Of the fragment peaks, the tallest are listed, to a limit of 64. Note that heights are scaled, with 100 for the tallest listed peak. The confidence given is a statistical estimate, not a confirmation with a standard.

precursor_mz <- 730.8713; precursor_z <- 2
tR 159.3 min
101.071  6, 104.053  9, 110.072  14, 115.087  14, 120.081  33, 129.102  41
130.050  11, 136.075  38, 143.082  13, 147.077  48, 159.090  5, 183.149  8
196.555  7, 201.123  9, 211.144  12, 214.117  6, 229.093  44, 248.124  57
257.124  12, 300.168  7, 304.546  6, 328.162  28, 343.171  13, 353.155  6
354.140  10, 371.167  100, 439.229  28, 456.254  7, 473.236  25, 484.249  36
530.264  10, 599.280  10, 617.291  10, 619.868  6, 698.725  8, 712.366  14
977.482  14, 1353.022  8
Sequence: (carb)-VNNIPIFDGSITQ
Confidence: probable
Next best: none close
Modified residues: carbamylation on the N-terminus
Monoisotopic mass: 1459.7307 Da
Precursor error: -1.8 ppm
Bonds covered: 6 of 12
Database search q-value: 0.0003
Protein match: Uncharacterized protein (NEMVEDRAFT_v1g248763, A7T5Y5)
Protein positions: 109-121
Order not shown by the fragments: P5-I11
Labelled peaks: 371.167 b3 | 248.124 y2 | 147.077 y1 | 229.093 internal NN | 484.249 b4 | 120.081 immonium F | 439.229 internal NNIP | 473.236 internal PIFD | 977.482 y9 | 115.087 a1 | 143.082 b1 | 343.171 a3 | 257.124 b2 | 211.144 internal IP | 130.050 y1-NH3 | 354.140 b3-NH3 | 530.264 internal PIFDG | 617.291 internal PIFDGS | 201.123 internal SI | 183.149 internal IP-CO | 456.254 a4 | 101.071 immonium Q | 353.155 b3-H2O

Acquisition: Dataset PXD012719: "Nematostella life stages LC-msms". The sample analysed here came from Nematostella vectensis. Digestion: trypsin. Fragmentation: HCD; instrument: Q Exactive.